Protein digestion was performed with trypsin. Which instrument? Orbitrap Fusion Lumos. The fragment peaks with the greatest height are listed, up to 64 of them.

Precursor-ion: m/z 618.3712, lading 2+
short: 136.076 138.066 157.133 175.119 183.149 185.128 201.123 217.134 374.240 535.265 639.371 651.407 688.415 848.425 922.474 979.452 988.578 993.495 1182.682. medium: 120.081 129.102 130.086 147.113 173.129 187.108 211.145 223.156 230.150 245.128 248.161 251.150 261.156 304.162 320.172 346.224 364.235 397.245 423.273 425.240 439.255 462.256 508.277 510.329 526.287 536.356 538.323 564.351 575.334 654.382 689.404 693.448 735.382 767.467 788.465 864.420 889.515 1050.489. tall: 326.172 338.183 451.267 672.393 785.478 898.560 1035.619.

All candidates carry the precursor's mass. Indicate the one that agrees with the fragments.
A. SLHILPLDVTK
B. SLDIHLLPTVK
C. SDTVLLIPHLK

A
Tally of matched b and y ions: 14 for A, 4 for B and 1 for C.

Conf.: high
Peak assignments:
| m/z | ion |
|---|---|
| 129.10 | y1-H2O |
| 130.09 | y1-NH3 |
| 147.11 | y1 |
| 173.13 | a2 |
| 183.15 | LP-CO internal |
| 201.12 | b2 |
| 211.15 | LP internal |
| 223.16 | LH-CO internal |
| 230.15 | y2-H2O |
| 248.16 | y2 |
| 251.15 | LH internal |
| 320.17 | b3-H2O |
| 326.17 | PLD internal |
| 338.18 | b3 |
| 364.24 | LHI internal |
| 423.27 | a4 |
| 425.24 | PLDV internal |
| 439.26 | LPLD internal |
| 451.27 | b4 |
| 462.26 | y4 |
| 526.29 | PLDVT internal |
| 536.36 | a5 |
| 564.35 | b5 |
| 575.33 | y5 |
| 654.38 | y6-H2O |
| 672.39 | y6 |
| 767.47 | y7-H2O |
| 785.48 | y7 |
| 889.52 | b8 |
| 898.56 | y8 |
| 988.58 | b9 |
| 1035.62 | y9 |